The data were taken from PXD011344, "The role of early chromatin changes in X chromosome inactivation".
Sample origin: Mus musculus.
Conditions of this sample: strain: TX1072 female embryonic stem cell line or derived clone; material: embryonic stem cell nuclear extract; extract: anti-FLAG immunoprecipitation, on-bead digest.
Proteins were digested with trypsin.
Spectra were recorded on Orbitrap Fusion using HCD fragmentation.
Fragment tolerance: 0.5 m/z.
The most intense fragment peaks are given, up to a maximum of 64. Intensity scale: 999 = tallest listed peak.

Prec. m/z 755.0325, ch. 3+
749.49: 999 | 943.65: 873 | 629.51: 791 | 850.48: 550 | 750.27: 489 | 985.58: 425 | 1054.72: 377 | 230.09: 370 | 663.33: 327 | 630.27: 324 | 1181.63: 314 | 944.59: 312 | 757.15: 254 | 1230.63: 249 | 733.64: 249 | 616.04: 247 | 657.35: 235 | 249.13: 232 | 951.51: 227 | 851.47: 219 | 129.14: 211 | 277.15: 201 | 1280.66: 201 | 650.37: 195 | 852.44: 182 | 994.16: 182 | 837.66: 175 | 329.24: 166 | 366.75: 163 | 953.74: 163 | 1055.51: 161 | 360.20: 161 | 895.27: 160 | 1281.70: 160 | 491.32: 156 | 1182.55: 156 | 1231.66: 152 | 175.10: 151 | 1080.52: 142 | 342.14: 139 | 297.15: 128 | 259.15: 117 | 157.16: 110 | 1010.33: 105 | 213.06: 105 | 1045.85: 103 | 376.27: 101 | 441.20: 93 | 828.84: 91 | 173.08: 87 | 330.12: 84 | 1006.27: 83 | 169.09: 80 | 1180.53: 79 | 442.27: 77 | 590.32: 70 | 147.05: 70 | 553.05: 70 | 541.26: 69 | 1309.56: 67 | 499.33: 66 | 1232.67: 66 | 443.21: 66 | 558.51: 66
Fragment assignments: 157.16 is y1-H2O; 175.10 is y1; 249.13 is a2; 259.15 is b2-H2O; 277.15 is b2; 360.20 is b3-H2O or b6 2+; 366.75 is y7 2+; 376.27 is y4; 491.32 is y5; 590.32 is b5; 616.04 is y12 2+; 629.51 is y18 3+; 663.33 is y19 3+; 837.66 is y16 2+; 895.27 is y17 2+; 943.65 is y18 2+; 994.16 is y19 2+; 1230.63 is y12
Top candidate: EFTPDEVSKPTANDIKDGGSR
Confidence: 0.99
Modifications: none; Monoisotopic mass: 2262.0764 Da; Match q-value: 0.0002; Order taken from the database: E1-F2, E6-K9, P10-D14, I15-K16, G18-S20